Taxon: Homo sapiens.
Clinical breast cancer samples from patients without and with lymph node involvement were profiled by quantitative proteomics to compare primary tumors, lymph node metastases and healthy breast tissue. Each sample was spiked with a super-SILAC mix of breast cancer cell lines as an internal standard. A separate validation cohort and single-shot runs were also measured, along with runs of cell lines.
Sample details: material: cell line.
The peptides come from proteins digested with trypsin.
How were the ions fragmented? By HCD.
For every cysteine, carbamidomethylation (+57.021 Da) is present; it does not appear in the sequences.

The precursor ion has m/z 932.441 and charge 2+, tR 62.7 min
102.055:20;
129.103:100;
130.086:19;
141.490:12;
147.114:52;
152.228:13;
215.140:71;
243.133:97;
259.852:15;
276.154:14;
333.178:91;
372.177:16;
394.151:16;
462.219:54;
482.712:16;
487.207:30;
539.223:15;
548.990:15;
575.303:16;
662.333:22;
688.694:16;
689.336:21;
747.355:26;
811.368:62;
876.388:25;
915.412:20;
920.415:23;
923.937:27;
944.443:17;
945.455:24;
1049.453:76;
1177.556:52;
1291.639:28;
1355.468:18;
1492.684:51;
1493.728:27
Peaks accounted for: 147.114 (y1 +K); 276.154 (y2 +E); 333.178 (y3 +G); 462.219 (y4 +E); 575.303 (y5 +I); 662.333 (y6 +S); 920.415 (y8 +EE); 1049.453 (y9 +E); 1177.556 (y10 +K); 689.336 (y12^2 +SL); 1492.684 (y13 +N[+0.9840]); 811.368 (y14^2 +E); 243.133 (b2 +IE); 372.177 (b3 +E); 487.207 (b4 +N[+0.9840]); 944.443 (b8); 129.103 (y1-H2O); 130.086 (y1-NH3); 215.140 (a2); 923.937 (parent-NH3^2); 102.055 (E immonium)
Candidate: IEEN[+0.9840]SLKEEESIEGEK
ID confidence: 99%
Other possibilities: none close
Modified residues: deamidation on N4
Elemental formula: C77H126N18O35
Calculated mass: 1862.8633 Da
Share of listed intensity explained: 76%
Protein: Chromodomain-helicase-DNA-binding protein 4 (CHD4, Q14839)
Residues: 1566-1581
Measured neutral mass: 1862.867 Da
Order taken from the database: I1-E2, S5-L6